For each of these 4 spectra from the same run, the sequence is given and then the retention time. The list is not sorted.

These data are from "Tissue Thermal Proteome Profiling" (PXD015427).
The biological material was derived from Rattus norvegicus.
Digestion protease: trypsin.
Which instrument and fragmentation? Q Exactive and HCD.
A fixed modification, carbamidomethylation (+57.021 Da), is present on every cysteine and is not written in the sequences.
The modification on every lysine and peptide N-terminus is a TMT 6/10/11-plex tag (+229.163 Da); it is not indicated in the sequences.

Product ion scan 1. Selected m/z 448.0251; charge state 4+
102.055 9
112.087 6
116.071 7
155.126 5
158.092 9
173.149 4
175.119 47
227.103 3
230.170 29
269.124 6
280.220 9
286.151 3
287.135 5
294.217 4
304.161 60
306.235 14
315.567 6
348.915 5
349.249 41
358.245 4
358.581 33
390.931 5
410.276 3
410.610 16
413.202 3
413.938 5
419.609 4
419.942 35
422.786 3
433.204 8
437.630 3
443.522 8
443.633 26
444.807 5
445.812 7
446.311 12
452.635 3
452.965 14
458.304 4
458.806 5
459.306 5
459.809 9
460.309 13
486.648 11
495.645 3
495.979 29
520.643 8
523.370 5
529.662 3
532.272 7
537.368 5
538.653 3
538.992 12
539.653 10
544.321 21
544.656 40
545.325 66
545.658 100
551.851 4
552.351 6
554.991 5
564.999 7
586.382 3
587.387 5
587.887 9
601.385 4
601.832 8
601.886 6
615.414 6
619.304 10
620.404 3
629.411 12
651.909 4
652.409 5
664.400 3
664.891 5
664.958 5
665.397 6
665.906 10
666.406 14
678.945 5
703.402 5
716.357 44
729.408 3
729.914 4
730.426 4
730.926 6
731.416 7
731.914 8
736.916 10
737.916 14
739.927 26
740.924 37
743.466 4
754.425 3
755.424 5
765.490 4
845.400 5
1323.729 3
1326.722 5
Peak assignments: 175.12 = y1+ +R, 304.16 = y2+ +E, 433.20 = y3+ +E, 532.27 = y4+ +V, 619.30 = y5+ +S, 716.36 = y6+ +P, 845.40 = y7+ +E, 601.83 = y8++ +K, 294.22 = b1++ +K, 315.57 = b2+++ +K, 537.37 = b3++ +E, 358.58 = b3+++, 390.93 = b4+++ +P, 629.41 = b5++ +S, 419.94 = b5+++, 678.95 = b6++ +V, 452.97 = b6+++, 743.47 = b7++ +E, 495.98 = b7+++, 538.99 = b8+++ +E, 158.09 = y1-NH3+, 286.15 = y2-H2O+, 287.14 = y2-NH3+, 620.40 = b5-H2O++, 443.52 = parent-H2O++++, 413.20 = internal EPSV, 102.06 = imm. E, 112.09 = imm. R-NH3, 230.17 = intact tag
Best match: KKEPSVEER
Confidence: almost certain, 99%
Recorded at 18.4 min

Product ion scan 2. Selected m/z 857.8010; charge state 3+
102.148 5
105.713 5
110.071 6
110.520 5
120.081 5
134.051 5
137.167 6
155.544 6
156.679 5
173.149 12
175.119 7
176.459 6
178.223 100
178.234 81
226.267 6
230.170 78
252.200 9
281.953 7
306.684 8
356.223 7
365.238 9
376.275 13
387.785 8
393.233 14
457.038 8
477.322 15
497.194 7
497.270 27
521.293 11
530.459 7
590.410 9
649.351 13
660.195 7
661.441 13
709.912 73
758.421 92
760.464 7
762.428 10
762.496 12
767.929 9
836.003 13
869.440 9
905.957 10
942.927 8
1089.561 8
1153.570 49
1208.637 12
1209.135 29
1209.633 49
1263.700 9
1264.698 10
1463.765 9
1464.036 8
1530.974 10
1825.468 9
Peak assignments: 376.28 = y1+ +K, 477.32 = y2+ +T, 590.41 = y3+ +I, 661.44 = y4+ +A, 762.50 = y5+ +T, 709.91 = y11++, 393.23 = b1+ +Y, 521.29 = b2+ +Q, 649.35 = b3+ +Q, 762.43 = b4+ +L, 1153.57 = b7+ +FED, 758.42 = y12-H2O++, 1089.56 = b17-H2O++, 365.24 = a1+, 120.08 = imm. F, 230.17 = intact tag
Best match: YQQLFEDIRGQSDTAITK
Confidence: almost certain, 99%
Recorded at 51.3 min

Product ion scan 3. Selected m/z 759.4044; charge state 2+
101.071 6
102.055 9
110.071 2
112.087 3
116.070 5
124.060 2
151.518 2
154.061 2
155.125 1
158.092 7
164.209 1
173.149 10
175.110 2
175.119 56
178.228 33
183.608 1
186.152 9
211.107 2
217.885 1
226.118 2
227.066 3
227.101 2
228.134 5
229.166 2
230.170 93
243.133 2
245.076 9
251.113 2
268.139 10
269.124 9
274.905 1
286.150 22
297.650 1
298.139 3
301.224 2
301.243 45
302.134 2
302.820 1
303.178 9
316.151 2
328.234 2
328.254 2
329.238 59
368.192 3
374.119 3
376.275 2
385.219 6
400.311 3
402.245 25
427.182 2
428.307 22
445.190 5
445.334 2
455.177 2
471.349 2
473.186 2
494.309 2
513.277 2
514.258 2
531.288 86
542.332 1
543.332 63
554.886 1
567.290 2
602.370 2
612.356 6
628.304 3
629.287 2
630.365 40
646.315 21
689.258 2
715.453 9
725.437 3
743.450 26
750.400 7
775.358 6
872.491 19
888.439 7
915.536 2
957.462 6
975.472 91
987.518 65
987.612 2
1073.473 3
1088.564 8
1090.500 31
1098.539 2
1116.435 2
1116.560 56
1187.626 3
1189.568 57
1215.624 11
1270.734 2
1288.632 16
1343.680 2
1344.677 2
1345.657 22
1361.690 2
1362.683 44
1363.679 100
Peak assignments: 175.12 = y1+ +R, 303.18 = y2+ +Q, 402.25 = y3+ +V, 531.29 = y4+ +E, 646.32 = y5+ +D, 775.36 = y6+ +E, 888.44 = y7+ +I, 975.47 = y8+ +S, 1090.50 = y9+ +D, 1189.57 = y10+ +V, 329.24 = b1+ +V, 428.31 = b2+ +V, 543.33 = b3+ +D, 630.37 = b4+ +S, 743.45 = b5+ +I, 872.49 = b6+ +E, 987.52 = b7+ +D, 1116.56 = b8+ +E, 1215.62 = b9+ +V, 1343.68 = b10+ +Q, 158.09 = y1-NH3+, 286.15 = y2-NH3+, 385.22 = y3-NH3+, 513.28 = y4-H2O+, 514.26 = y4-NH3+, 628.30 = y5-H2O+, 629.29 = y5-NH3+, 957.46 = y8-H2O+, 1073.47 = y9-NH3+, 612.36 = b4-H2O+, 725.44 = b5-H2O+, 1098.54 = b8-H2O+, 301.24 = a1+, 400.31 = a2+, 602.37 = a4+, 715.45 = a5+, 1088.56 = a8+, 1187.63 = a9+, 750.40 = parent-H2O++, 227.07 = internal ED-H2O, 228.13 = internal VQ, 243.13 = internal IE, 245.08 = internal ED, 298.14 = internal DSI-H2O, 302.13 = internal VDS, 316.15 = internal DSI, 374.12 = internal EDE, 445.19 = internal DSIE, 473.19 = internal EDEV, 101.07 = imm. Q, 102.06 = imm. E, 112.09 = imm. R-NH3, 230.17 = intact tag, 1344.68 = b10+ isotope
Best match: VVDSIEDEVQR
Confidence: almost certain, 99%
Recorded at 40.1 min

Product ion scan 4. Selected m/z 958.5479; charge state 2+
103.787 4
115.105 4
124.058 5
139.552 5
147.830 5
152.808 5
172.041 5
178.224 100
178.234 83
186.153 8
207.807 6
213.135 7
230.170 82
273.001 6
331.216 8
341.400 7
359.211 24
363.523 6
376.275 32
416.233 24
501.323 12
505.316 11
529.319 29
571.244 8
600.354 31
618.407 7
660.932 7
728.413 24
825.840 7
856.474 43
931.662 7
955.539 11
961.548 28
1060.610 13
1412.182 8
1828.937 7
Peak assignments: 376.28 = y1+ +K, 505.32 = y2+ +E, 618.41 = y3+ +L, 961.55 = y6+ +QQS, 1060.61 = y7+ +V, 359.21 = b1+ +E, 416.23 = b2+ +G, 529.32 = b3+ +L, 600.35 = b4+ +A, 728.41 = b5+ +Q, 856.47 = b6+ +Q, 955.54 = b7+ +V, 331.22 = a1+, 501.32 = a3+, 230.17 = intact tag
Best match: EGLAQQVQQSLEK
Confidence: almost certain, 99%
Recorded at 47.5 min